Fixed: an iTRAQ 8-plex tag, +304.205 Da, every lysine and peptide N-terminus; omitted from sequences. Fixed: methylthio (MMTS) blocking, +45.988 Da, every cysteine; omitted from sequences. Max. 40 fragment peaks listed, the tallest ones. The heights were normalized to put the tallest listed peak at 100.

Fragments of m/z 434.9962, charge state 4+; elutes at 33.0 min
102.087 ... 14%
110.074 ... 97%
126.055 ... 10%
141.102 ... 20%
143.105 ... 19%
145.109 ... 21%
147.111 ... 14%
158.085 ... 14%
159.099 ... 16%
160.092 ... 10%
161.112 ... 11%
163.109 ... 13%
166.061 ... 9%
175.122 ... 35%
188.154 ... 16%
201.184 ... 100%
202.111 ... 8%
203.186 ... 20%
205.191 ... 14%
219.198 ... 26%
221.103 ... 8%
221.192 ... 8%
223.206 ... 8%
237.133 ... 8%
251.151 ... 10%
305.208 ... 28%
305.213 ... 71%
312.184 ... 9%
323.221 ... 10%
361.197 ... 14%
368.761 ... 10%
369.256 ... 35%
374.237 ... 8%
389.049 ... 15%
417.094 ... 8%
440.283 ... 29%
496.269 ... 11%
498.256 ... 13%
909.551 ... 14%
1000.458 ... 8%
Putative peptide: KPFEEHWR 0.98
PTMs: only the fixed ones
Molecular formula: C67[13C]14H121N21[15N]2O19
Calculated monoisotopic mass: 1735.9619 Da
Intensity explained: 22%
Cleavages seen: 4 of 7
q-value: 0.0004
Protein match: Succinate dehydrogenase [ubiquinone] flavoprotein subunit, mitochondrial (SDHA, P31040)
Location: 616-623
Protein's organism: Homo sapiens
Order taken from the database: P2-E5
Identified fragments: 175.122 [y1]; 361.197 [y2]; 498.256 [y3]; 1000.458 [y7]; 369.256 [b1^2]; 305.213 [intact tag]

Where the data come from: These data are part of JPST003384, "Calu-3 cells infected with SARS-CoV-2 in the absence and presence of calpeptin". Taxonomy: Homo sapiens. Experimental condition: strain: Calu-3; material: cells. Digest: trypsin. MS used: TripleTOF 5600.